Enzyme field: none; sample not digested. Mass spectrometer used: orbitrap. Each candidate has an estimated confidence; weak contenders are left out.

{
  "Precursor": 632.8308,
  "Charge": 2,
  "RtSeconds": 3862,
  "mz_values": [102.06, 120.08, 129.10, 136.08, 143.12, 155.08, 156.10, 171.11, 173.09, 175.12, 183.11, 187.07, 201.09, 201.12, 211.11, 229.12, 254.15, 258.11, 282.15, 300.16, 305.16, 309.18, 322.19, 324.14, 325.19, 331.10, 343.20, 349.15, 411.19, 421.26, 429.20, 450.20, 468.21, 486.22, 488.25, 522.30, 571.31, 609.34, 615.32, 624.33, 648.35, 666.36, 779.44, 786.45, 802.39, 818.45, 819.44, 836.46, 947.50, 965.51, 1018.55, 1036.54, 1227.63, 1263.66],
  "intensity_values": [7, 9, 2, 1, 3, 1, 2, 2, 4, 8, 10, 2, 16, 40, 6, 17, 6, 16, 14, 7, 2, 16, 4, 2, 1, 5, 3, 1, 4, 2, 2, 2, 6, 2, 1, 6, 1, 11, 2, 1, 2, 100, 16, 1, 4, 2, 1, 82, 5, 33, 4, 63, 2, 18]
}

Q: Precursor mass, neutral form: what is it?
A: Mass (neutral) 1263.647 Da, computed as (m/z − 1.00728) × 2.

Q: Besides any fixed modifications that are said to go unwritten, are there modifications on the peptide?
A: Nope.

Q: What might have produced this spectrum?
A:
  EVAEGIGSTVFR: 0.99

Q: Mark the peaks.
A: a1 at 102.06; Imm-F at 120.08; int(VA-CO) at 143.12; int(VA) at 171.11; int(AE-CO) at 173.09; y1 at 175.12; int(EG) at 187.07; int(AE) at 201.09; a2 at 201.12; b2-H2O at 211.11; b2 at 229.12; int(AEG) at 258.11; b3-H2O at 282.15; b3 at 300.16; y2-NH3 at 305.16; y2 at 322.19; b4-H2O at 411.19; y3 at 421.26; b4 at 429.20; b5-H2O at 468.21; b5 at 486.22; y4 at 522.30; y5 at 609.34; y6-H2O at 648.35; y6 at 666.36; y7 at 779.44; y8-H2O at 818.45; y8-NH3 at 819.44; y8 at 836.46; y9-H2O at 947.50; y9 at 965.51; y10 at 1036.54

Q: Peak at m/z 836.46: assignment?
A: Assignment for m/z 836.46: y8, i.e. the last 8 residues (GIGSTVFR), charge 1+.

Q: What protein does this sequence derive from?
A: BTB/POZ domain-containing protein 10 (BTBD10, Q9BSF8), residues 215 to 226.

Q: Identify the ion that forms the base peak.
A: m/z 666.36 is identified as y6, representing the last 6 residues (GSTVFR), charge 1+.